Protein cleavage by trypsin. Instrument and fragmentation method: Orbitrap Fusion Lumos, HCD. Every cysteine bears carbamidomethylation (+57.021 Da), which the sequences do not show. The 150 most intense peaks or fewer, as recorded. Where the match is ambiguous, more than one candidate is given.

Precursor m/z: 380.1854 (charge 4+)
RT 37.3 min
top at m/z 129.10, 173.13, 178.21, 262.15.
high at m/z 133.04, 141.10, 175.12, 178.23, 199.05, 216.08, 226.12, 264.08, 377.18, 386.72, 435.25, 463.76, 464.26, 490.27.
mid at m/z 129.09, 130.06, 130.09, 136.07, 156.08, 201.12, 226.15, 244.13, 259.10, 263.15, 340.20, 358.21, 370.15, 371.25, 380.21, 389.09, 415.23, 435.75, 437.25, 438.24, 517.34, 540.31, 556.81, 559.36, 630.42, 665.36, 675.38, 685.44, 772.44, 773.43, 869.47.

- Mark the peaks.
  y1+ 175.12 | y2+ 262.15 | y3+ 377.18 | y4+ 490.27 | y6++ 358.21 | y7+ 772.44 | y7++ 386.72 | y8+ 869.47 | y8++ 435.25 | b3-H2O+ 389.09 | a1+ 133.04 | a2+ 264.08 | y2+ 13C 263.15 | y8++ 13C 435.75

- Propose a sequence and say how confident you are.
  CMDK[GG]PGPKLDSR, 0.99

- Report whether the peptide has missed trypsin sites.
  1 missed, following K8.

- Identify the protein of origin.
  Mitochondrial import inner membrane translocase subunit Tim8 A (TIMM8A, O60220), residues 47 to 58.

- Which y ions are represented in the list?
  y1, y2, y3, y4, y6, y7 and y8.